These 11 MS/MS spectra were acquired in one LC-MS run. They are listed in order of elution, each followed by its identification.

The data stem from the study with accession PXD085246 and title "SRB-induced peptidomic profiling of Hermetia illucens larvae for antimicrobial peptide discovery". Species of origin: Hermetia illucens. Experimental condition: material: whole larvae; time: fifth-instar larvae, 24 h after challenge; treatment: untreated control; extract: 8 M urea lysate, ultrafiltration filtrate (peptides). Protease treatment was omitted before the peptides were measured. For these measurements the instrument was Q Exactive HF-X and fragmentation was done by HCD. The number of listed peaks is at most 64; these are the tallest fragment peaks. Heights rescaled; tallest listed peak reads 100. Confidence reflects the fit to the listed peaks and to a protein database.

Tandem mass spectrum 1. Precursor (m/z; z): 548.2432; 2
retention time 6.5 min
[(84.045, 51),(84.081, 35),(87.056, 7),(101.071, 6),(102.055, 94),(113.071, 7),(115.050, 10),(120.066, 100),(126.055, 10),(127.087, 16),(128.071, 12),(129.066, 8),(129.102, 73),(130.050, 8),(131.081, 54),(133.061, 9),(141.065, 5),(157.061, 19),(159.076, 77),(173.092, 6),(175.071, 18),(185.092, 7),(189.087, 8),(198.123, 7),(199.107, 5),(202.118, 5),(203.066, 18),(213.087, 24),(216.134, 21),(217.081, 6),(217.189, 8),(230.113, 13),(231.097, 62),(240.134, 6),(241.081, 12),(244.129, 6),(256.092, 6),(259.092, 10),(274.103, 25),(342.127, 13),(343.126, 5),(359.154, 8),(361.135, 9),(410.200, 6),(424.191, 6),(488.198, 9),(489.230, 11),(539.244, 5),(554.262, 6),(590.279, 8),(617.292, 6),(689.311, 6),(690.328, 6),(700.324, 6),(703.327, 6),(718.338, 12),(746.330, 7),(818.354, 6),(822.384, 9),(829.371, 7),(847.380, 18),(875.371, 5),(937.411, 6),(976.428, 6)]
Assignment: TGDSKTQEET (prob. 99%)
Fragment annotation: immonium E-H2O = 84.045, immonium K-NH3 = 84.081, immonium Q = 101.071, y1-H2O = 102.055, y1 = 120.066, a2 = 131.081, b2-H2O = 141.065, b2 = 159.076, int. DS-CO = 175.071, int. SK-H2O = 198.123, int. TQ-CO = 202.118, int. DS = 203.066, int. SK = 216.134, int. TQ = 230.113, y2-H2O = 231.097, int. EE-H2O = 241.081, b3-H2O = 256.092, int. EE = 259.092, b3 = 274.103, b4-H2O = 343.126, int. TQE = 359.154, b4 = 361.135, b8²⁺ = 424.191, y4-H2O = 488.198, b5 = 489.230, precursor-H2O²⁺ = 539.244, b6 = 590.279, b7-H2O = 700.324, b7 = 718.338, y7 = 822.384, b8-H2O = 829.371, b8 = 847.380, y8 = 937.411, b9 = 976.428

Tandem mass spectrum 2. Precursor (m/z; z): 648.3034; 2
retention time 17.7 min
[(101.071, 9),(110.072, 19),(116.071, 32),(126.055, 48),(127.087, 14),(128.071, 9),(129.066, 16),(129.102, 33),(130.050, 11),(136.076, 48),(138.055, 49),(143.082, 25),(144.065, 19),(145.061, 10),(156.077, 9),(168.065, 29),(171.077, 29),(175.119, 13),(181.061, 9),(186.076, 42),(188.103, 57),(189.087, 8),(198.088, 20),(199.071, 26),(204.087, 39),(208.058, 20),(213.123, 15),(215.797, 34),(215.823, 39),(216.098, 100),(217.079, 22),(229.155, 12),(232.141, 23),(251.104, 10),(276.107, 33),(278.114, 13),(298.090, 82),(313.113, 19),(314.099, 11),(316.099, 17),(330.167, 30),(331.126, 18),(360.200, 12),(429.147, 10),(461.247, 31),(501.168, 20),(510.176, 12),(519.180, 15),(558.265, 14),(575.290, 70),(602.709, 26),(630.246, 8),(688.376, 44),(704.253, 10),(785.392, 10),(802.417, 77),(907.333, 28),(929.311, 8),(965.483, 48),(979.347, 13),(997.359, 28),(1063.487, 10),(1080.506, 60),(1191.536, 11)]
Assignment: NTDYNLNTQGR (prob. 99%)
Fragment annotation: immonium Q = 101.071, immonium Y = 136.076, y1 = 175.119, a2 = 188.103, b2-H2O = 198.088, b2-NH3 = 199.071, b2 = 216.098, y2 = 232.141, int. YN = 278.114, b3-H2O = 313.113, b3-NH3 = 314.099, b3 = 331.126, y3 = 360.200, y4 = 461.247, y5-NH3 = 558.265, y5 = 575.290, y6 = 688.376, y7-NH3 = 785.392, y7 = 802.417, y8 = 965.483, y9-NH3 = 1063.487, y9 = 1080.506

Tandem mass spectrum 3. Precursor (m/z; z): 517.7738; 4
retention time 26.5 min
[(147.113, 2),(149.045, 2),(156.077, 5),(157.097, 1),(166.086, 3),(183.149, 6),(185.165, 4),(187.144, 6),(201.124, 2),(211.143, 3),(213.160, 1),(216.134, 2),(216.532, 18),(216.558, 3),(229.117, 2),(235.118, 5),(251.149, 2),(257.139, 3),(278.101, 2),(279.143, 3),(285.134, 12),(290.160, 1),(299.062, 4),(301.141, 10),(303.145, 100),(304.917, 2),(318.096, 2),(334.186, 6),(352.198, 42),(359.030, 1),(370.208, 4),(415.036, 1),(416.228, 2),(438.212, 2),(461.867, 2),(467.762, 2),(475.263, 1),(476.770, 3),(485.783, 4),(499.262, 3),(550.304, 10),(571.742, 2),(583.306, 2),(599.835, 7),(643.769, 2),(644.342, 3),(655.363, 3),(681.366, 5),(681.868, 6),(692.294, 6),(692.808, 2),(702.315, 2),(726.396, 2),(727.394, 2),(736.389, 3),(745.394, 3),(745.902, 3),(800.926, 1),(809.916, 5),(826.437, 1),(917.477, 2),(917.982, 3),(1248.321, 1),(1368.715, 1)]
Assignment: HPSKEQYVEQVAPPRRF (prob. 99%)
Fragment annotation: y1 = 166.086, b2 = 235.118, y8²⁺ = 485.783, y9²⁺ = 550.304, y10²⁺ = 599.835, y16³⁺ = 644.342, y5-NH3 = 655.363, y11²⁺ = 681.366, y11²⁺+i = 681.868, y6-NH3 = 726.396, y12-H2O²⁺ = 736.389, y12²⁺ = 745.394, y13²⁺ = 809.916, y15²⁺ = 917.477, y15²⁺+i = 917.982

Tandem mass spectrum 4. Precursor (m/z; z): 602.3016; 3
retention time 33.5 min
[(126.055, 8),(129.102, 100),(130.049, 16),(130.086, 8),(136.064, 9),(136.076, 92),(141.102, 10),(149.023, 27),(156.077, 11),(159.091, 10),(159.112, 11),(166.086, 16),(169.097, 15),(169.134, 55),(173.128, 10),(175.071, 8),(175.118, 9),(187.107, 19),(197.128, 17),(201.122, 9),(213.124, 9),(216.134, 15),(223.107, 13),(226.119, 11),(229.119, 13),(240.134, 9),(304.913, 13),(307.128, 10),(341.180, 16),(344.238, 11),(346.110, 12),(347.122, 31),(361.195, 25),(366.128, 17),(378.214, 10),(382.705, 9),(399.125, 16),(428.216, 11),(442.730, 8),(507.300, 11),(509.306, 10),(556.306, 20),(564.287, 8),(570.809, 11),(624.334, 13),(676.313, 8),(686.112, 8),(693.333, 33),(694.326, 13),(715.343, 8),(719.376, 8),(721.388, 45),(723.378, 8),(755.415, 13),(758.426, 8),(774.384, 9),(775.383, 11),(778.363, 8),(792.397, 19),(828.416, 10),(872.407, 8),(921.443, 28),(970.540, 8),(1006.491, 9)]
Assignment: AANHGLEVEYPDKSKF (prob. 99%)
Fragment annotation: immonium Y = 136.076, y1 = 166.086, int. PDK = 341.180, y6²⁺ = 361.195, y7²⁺ = 442.730, y4 = 509.306, int. PDKSK = 556.306, b6 = 564.287, y5 = 624.334, b7 = 693.333, y6 = 721.388, b8-H2O = 774.384, b8 = 792.397, b9 = 921.443

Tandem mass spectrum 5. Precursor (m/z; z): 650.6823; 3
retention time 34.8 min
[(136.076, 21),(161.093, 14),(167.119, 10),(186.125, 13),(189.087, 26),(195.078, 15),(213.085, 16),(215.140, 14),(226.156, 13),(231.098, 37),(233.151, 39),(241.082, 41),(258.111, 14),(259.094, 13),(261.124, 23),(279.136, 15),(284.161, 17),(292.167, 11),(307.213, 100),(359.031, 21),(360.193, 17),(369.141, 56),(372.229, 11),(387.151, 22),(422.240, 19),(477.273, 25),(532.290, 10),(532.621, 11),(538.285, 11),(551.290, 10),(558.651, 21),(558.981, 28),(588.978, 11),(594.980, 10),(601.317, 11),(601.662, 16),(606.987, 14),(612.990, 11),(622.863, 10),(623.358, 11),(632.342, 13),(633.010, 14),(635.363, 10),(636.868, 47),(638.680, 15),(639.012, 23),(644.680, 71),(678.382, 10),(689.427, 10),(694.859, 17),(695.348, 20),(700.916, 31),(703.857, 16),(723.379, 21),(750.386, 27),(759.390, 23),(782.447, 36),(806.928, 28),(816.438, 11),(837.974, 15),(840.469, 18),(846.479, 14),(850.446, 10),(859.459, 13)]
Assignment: EEQYKGQRELAGKLSTL (prob. 99%)
Fragment annotation: immonium Y = 136.076, int. ST-CO = 161.093, int. KG = 186.125, int. ST = 189.087, y2-H2O = 215.140, a2 = 231.098, y2 = 233.151, b2-H2O = 241.082, int. EQ = 258.111, b2 = 259.094, int. YK = 292.167, b3-H2O = 369.141, b3 = 387.151, y12²⁺ = 636.868, precursor-H2O³⁺ = 644.680, y7 = 689.427, b12²⁺ = 695.348, y13²⁺ = 700.916, b13-H2O²⁺ = 750.386, b13²⁺ = 759.390, y14²⁺ = 782.447, b14-H2O²⁺ = 806.928, y15-NH3²⁺ = 837.974, y15²⁺ = 846.479, b15-H2O²⁺ = 850.446, b15²⁺ = 859.459

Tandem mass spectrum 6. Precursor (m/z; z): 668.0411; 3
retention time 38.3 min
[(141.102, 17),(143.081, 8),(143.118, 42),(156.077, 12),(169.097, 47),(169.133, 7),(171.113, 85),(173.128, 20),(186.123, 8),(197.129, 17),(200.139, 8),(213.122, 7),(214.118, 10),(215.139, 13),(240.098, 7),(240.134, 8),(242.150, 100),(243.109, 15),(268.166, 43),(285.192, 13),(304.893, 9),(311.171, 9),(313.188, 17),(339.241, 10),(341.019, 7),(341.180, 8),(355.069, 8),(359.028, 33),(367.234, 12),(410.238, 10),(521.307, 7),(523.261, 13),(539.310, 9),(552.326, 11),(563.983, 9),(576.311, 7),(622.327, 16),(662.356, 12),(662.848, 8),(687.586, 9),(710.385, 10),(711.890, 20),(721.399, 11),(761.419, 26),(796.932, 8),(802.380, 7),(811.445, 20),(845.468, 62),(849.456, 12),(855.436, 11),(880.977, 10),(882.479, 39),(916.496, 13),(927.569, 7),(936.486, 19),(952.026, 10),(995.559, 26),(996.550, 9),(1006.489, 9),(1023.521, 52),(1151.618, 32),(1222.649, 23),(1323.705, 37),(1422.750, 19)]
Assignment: VAAAPAVVTAKSSQVVARNY (prob. 99%)
Fragment annotation: int. AP-CO = 141.102, int. AA = 143.081, a2 = 143.118, int. AP = 169.097, b2 = 171.113, int. AK = 200.139, int. AAA = 214.118, int. AAP = 240.134, b3 = 242.150, int. PAV = 268.166, a4 = 285.192, int. AAAP = 311.171, b4 = 313.188, int. PAVV = 367.234, b5 = 410.238, y4 = 523.261, y10²⁺ = 576.311, y5 = 622.327, y12²⁺ = 662.356, y13²⁺ = 711.890, y6 = 721.399, y14²⁺ = 761.419, y15²⁺ = 796.932, y16²⁺ = 845.468, y7 = 849.456, y17²⁺ = 880.977, y18²⁺ = 916.496, y8 = 936.486, y19²⁺ = 952.026, y9-NH3 = 1006.489, y9 = 1023.521, y10 = 1151.618, y11 = 1222.649, y12 = 1323.705, y13 = 1422.750

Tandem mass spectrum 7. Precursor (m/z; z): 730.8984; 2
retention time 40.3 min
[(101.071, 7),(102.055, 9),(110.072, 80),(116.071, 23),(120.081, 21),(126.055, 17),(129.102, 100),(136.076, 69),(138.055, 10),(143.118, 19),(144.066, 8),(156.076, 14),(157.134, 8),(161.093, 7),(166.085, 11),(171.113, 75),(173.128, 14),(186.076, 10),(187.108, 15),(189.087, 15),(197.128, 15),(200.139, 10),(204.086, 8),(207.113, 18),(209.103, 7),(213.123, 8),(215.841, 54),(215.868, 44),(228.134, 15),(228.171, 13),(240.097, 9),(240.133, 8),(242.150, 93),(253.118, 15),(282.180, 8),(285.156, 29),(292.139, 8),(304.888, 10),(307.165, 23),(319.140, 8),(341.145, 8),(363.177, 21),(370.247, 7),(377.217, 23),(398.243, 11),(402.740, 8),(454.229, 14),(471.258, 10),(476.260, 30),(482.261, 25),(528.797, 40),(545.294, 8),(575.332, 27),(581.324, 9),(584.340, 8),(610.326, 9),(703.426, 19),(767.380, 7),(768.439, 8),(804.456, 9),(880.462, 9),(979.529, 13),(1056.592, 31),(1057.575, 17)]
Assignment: VAAYPGHAIVKTSF (prob. 99%)
Fragment annotation: immonium H = 110.072, immonium F = 120.081, immonium Y = 136.076, a2 = 143.118, int. TS-CO = 161.093, y1 = 166.085, b2 = 171.113, int. TS = 189.087, int. HA = 209.103, int. VK = 228.171, b3 = 242.150, y2 = 253.118, int. PGH = 292.139, int. PGHA = 363.177, y9-H2O²⁺ = 471.258, int. PGHAI = 476.260, y4 = 482.261, y10²⁺ = 528.797, int. PGHAIV = 575.332, y5 = 581.324, y11²⁺ = 610.326, b8 = 767.380, b9 = 880.462, b10 = 979.529, y10 = 1056.592

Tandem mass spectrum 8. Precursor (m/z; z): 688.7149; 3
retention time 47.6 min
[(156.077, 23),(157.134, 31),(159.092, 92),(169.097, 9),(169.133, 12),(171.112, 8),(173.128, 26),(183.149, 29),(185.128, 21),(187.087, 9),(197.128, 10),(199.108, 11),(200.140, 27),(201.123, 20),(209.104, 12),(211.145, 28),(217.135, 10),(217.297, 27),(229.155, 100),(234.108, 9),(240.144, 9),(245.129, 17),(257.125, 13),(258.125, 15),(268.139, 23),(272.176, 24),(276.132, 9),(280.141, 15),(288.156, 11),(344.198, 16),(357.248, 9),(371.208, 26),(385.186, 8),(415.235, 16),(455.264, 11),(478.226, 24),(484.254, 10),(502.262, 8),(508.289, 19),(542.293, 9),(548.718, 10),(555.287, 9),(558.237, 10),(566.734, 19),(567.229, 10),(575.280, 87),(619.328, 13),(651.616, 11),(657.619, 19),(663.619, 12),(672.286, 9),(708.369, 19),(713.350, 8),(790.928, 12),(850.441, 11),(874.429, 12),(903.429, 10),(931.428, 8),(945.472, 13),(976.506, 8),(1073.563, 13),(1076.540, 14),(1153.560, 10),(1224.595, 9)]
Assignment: LAWIAAHPQKEEYVAKPL (prob. 90%)
Fragment annotation: a2 = 157.134, immonium W = 159.092, b2 = 185.128, y2-H2O = 211.145, y2 = 229.155, int. AAH = 280.141, y3 = 357.248, b3 = 371.208, y14²⁺ = 790.928

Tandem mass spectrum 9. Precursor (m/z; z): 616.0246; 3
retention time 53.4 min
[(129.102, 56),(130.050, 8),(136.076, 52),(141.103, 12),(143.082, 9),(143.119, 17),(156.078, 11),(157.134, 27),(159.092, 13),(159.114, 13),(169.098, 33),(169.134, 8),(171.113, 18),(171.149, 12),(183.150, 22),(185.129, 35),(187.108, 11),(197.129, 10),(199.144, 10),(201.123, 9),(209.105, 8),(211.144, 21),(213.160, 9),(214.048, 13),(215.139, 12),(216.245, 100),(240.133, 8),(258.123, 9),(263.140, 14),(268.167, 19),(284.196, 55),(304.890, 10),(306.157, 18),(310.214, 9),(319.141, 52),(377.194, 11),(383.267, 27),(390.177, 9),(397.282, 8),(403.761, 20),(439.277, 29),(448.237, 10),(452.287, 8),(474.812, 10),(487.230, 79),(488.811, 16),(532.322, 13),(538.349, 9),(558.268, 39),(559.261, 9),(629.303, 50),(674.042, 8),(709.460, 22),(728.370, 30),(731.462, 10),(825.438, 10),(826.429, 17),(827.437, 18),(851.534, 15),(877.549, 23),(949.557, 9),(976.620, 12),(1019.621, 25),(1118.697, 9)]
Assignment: AAPIVKTVAPAVVAAPAHY (prob. 99%)
Fragment annotation: immonium Y = 136.076, b2 = 143.082, b3 = 240.133, int. VAP = 268.167, int. PAH = 306.157, int. PIV = 310.214, y2 = 319.141, int. APAH = 377.194, y3 = 390.177, b5 = 452.287, y4 = 487.230, y5 = 558.268, y6 = 629.303, y7 = 728.370, y8 = 827.437, b9 = 851.534, b11 = 1019.621, b12 = 1118.697

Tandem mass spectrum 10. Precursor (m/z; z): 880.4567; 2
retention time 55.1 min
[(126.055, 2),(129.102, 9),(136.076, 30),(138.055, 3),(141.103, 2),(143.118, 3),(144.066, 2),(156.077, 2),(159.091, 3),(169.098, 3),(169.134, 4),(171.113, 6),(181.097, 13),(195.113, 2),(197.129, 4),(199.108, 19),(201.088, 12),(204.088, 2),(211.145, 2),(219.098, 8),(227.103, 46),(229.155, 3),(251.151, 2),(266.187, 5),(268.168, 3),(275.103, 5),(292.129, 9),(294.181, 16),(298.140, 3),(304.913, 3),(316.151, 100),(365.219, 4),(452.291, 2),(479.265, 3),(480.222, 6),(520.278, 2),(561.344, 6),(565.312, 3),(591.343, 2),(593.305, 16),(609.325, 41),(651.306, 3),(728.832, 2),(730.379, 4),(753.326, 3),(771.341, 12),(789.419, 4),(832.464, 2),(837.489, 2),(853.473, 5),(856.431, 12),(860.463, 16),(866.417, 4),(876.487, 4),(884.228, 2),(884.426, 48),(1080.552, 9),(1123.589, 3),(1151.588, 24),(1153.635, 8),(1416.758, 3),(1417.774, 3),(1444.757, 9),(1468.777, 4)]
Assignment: YQPTGSHIPVAPPVPEA (prob. 90%)
Fragment annotation: immonium Y = 136.076, int. AP-CO = 141.103, int. VA-CO = 143.118, int. AP = 169.098, int. PV-CO = 169.134, int. VA = 171.113, int. PT-H2O = 181.097, int. PP = 195.113, int. PV = 197.129, int. PT = 199.108, y2-H2O = 201.088, int. IP = 211.145, y2 = 219.098, int. PE = 227.103, int. HI = 251.151, int. PVA = 268.168, b2-NH3 = 275.103, b2 = 292.129, int. PPV = 294.181, y3-H2O = 298.140, y3 = 316.151, int. PVAP = 365.219, int. PTGSH = 480.222, int. PPVPE = 520.278, int. PVAPPV = 561.344, int. PTGSHI = 593.305, y6 = 609.325, b7-H2O = 753.326, b7 = 771.341, a8 = 856.431, b8-H2O = 866.417, y9 = 876.487, b8 = 884.426, b10 = 1080.552, a11 = 1123.589, b11 = 1151.588, a14 = 1416.758, a14+i = 1417.774, b14 = 1444.757, y15 = 1468.777

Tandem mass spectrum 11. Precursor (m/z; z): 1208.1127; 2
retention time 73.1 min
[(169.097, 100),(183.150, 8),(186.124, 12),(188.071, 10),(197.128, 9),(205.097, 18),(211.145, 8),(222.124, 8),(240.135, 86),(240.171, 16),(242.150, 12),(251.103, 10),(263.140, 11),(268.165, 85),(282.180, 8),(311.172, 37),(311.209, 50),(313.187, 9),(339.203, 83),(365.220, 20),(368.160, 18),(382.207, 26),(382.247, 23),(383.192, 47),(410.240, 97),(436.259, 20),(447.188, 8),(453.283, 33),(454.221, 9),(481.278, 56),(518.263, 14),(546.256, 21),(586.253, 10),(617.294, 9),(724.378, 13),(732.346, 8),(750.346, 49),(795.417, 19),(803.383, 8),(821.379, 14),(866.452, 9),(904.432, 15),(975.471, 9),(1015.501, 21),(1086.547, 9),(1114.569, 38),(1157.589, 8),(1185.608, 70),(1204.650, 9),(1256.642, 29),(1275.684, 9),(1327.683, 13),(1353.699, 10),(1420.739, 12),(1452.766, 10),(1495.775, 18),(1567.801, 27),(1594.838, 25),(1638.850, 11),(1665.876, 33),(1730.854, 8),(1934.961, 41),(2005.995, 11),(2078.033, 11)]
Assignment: APAVAAPIATGFHAGYVAPAVDYW (prob. 99%)
Fragment annotation: b2 = 169.097, int. PI-CO = 183.150, y1 = 205.097, int. PI = 211.145, b3-H2O = 222.124, b3 = 240.135, int. AVA = 242.150, int. YV = 263.140, int. PAV = 268.165, int. API = 282.180, a4 = 311.209, int. AVAA = 313.187, b4 = 339.203, y2 = 368.160, a5 = 382.247, int. PAVD = 383.192, b5 = 410.240, a6 = 453.283, b6 = 481.278, int. PAVDY = 546.256, y6 = 750.346, y7 = 821.379, b13 = 1204.650, b14 = 1275.684, b16 = 1495.775, b17 = 1594.838, b18 = 1665.876, y18 = 1934.961, y19 = 2005.995